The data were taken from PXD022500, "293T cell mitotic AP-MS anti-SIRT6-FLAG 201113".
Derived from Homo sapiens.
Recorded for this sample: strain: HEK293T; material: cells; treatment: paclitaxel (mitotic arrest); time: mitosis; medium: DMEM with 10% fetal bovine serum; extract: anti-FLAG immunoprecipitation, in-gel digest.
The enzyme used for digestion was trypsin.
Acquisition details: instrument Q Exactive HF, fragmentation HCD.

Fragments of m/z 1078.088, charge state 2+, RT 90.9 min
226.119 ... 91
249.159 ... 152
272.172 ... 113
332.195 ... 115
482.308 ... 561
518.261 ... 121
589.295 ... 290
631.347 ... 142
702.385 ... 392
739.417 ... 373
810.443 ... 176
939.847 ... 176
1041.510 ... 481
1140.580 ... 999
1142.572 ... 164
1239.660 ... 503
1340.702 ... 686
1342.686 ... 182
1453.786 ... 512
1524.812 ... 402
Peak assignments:
* 272.172 = y2 +PR
* 482.308 = y4 +PL
* 739.417 = y7 +GAE
* 810.443 = y8 +A
* 1041.510 = y10 +C[Carbamidomethyl]A
* 1140.580 = y11 +V
* 1239.660 = y12 +V
* 1340.702 = y13 +T
* 1453.786 = y14 +L
* 1524.812 = y15 +A
* 518.261 = b5
* 631.347 = b6 +L
* 702.385 = b7 +A
* 332.195 = internal IFA
Peptide call: ADIFALALTVVC[Carbamidomethyl]AAGAEPLPR 99%
PTMs: carbamidomethylation on C12; Chemical formula: C97H159N25O28S; Monoisotopic mass: 2154.1507 Da; Share of listed intensity explained: 84%; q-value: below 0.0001; Observed mass: 2154.161 Da; Order not shown by the fragments: A1-A5, C12-A13, G15-E17, P18-L19, P20-R21